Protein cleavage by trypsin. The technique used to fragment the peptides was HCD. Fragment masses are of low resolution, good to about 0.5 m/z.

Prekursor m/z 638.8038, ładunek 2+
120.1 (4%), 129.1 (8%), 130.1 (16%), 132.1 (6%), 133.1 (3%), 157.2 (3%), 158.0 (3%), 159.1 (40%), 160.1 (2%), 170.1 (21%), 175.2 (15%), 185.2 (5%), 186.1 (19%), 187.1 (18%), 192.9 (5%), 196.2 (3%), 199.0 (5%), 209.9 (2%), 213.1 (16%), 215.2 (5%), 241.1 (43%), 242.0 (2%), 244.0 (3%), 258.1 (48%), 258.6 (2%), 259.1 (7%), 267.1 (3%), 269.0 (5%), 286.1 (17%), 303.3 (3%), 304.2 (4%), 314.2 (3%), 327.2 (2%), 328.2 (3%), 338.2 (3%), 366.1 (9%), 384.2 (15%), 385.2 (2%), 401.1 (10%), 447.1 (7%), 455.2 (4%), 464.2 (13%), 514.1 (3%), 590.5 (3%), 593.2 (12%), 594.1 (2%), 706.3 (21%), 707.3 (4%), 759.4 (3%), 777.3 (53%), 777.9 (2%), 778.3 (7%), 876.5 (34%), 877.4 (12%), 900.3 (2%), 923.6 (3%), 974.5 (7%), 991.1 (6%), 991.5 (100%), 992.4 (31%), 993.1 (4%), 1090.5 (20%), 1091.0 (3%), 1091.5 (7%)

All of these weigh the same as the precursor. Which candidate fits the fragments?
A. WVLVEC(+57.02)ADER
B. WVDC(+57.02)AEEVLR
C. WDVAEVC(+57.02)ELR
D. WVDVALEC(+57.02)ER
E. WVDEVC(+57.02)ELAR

The answer is WVDVALEC(+57.02)ER, option D.

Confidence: 99%
Assigned peaks:
991.5  y8
777.3  y6
258.1  a2
876.5  y7
992.4  y8 iso1
706.3  y5
1090.5  y9
286.1  b2
175.2  y1
384.2  b3-17
464.2  y3
877.4  y7 iso1
593.2  y4
401.1  b3
447.1  y3-17
974.5  y8-17
707.3  y5 iso1
304.2  y2
158.0  y1-17
157.2  y1-18
385.2  b3-17 iso1
594.1  y4 iso1